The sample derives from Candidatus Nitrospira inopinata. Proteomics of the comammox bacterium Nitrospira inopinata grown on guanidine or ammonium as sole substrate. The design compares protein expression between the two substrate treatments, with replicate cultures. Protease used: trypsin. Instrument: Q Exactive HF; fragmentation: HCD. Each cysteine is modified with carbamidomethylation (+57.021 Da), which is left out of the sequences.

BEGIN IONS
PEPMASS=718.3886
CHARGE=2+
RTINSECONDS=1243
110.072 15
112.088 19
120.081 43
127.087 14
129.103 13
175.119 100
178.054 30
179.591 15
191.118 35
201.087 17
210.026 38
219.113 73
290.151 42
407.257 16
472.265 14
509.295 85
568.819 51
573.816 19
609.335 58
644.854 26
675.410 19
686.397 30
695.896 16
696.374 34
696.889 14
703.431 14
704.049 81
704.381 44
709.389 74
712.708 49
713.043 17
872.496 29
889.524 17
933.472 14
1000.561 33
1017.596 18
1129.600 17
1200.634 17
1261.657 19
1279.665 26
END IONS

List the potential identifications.
- FAAEGASVTITGRR | 99%

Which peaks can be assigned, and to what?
{"112.09": "imm R-NH3", "120.08": "imm F", "175.12": "y1", "191.12": "a2", "201.09": "internal AE", "219.11": "b2", "290.15": "b3", "472.27": "y4-NH3", "509.30": "y10++", "573.82": "y11++", "609.34": "y12++", "644.85": "y13++", "686.40": "y6-NH3", "709.39": "precursor-H2O++", "872.50": "y8-NH3", "889.52": "y8", "1000.56": "y10-NH3", "1129.60": "y11-NH3", "1200.63": "y12-NH3", "1261.66": "b13"}